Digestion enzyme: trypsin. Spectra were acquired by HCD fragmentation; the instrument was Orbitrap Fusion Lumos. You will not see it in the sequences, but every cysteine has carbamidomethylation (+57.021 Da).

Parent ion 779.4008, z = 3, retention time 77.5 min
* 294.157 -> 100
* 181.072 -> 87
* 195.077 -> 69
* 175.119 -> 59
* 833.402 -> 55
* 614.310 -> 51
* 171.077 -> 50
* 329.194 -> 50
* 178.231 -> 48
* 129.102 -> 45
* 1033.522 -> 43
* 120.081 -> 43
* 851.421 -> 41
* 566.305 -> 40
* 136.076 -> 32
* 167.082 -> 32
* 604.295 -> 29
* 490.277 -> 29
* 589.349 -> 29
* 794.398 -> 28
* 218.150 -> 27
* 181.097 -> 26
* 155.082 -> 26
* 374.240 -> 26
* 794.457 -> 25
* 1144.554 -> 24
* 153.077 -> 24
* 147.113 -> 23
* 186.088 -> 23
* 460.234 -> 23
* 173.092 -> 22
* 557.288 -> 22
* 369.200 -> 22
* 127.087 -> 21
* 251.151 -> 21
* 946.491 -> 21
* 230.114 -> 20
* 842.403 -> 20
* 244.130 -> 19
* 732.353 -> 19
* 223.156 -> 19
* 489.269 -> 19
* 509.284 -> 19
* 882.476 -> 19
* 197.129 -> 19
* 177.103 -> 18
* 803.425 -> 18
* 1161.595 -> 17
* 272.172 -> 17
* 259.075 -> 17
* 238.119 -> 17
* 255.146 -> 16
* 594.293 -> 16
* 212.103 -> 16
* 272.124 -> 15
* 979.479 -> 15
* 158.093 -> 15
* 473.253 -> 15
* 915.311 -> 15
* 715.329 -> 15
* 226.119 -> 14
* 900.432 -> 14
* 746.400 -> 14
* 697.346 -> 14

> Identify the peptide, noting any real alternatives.
[Carbamyl]-HIPVVTQGSNVQSLTQDDGVAK
Confidence: good

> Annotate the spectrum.
129.102 is y1-H2O | 147.113 is y1 | 153.077 is a1 | 181.072 is b1 | 218.150 is y2 | 272.124 is internal-DGV | 294.157 is b2 | 374.240 is y4 | 489.269 is y5 | 490.277 is b4 | 589.349 is b5 | 604.295 is y6 | 715.329 is y7-NH3 | 732.353 is y7 | 833.402 is y8 | 946.491 is y9 | 1033.522 is y10 | 1144.554 is y11-NH3

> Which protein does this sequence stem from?
Complement C3 (C3, Q2UVX4, Bos taurus), residues 385 to 406.